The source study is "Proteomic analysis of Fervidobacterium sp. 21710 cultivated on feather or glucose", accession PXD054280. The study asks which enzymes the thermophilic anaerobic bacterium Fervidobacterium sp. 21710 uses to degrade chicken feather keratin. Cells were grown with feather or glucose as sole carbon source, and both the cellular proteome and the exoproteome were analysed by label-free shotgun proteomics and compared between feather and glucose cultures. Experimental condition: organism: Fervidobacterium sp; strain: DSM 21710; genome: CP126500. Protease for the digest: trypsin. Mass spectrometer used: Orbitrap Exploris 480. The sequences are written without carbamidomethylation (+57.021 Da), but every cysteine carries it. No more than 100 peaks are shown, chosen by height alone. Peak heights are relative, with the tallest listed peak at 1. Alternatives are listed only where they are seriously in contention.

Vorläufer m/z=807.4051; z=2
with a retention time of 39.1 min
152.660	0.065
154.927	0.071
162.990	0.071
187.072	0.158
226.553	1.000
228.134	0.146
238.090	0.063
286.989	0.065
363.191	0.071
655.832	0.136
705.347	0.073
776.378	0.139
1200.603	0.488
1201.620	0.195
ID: GEVQPEVVAAETQEK [0.90]
PTMs: none
Explained intensity: 36%
Cleavages seen: 4 of 14
Fragment ions: y11 at 1200.603, b2 at 187.072, y7 at 776.378, y12-H2O 2+ at 655.832, y6 at 705.347